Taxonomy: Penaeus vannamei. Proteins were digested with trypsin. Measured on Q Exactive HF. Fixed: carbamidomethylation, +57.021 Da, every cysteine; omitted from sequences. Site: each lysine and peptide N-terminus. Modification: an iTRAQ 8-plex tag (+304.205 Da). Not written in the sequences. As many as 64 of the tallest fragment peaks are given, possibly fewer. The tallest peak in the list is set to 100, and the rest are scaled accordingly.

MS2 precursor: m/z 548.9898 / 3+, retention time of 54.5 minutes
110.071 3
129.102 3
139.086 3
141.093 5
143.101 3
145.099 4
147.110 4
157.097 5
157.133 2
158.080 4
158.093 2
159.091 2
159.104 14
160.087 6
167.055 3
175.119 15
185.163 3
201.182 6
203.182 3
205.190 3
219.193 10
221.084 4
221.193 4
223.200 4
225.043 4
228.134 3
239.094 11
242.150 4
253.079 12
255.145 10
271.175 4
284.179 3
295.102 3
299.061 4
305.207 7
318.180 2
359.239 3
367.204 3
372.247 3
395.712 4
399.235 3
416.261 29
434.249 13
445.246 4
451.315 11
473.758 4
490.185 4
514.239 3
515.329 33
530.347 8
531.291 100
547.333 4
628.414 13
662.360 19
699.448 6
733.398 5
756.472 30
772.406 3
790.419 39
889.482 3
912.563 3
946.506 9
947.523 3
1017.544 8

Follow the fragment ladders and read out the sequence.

Converting the precursor at m/z 548.9898 (3+) to neutral mass gives 1643.948 Da.

Series: y; read from: C-terminus; start: water plus a proton (19.018):
y1 175.119: +156.101 = R
y3 359.239: +184.120 = a gap (could be A + L/I, in either order)
y4 416.261: +57.022 = G
y5 515.329: +99.068 = V
y6 628.414: +113.085 = L/I
y7 699.448: +71.034 = A
y8 756.472: +57.024 = G
y ion 912.563: +156.091 = a gap (could be R, or G + V, in either order)
Interval from the last y ion to the full peptide (MH+): 732.39 = residues not identified by this step

b ions, from the N-terminus, starting at a proton (1.007):
b1 434.249: +433.242 = E with the terminal +304.21
b2 547.333: +113.084 = L/I
b3 662.360: +115.027 = D
b4 733.398: +71.038 = A
b5 790.419: +57.021 = G
b6 889.482: +99.063 = V
b7 946.506: +57.024 = G
b8 1017.544: +71.038 = A

These steps get as far as ELDAGVGALVG<184.120>R, leaving the gaps open. Read L as L or I.

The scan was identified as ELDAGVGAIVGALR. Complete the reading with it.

184.120 = AL (calculated 184.121)
The peptide's calculated mass is 1643.951 Da.

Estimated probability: 99%
Labelled peaks:
m/z 129.102: int GV-CO
m/z 157.097: int GV
m/z 158.093: y1-NH3
m/z 175.119: y1
m/z 228.134: int AGV
m/z 242.150: int GAI
m/z 271.175: y2-NH3
m/z 359.239: y3
m/z 399.235: y4-NH3
m/z 416.261: y4
m/z 434.249: b1
m/z 515.329: y5
m/z 547.333: b2
m/z 628.414: y6
m/z 662.360: b3
m/z 699.448: y7
m/z 733.398: b4
m/z 756.472: y8
m/z 772.406: b5-H2O
m/z 790.419: b5
m/z 889.482: b6
m/z 912.563: y10
m/z 946.506: b7
m/z 1017.544: b8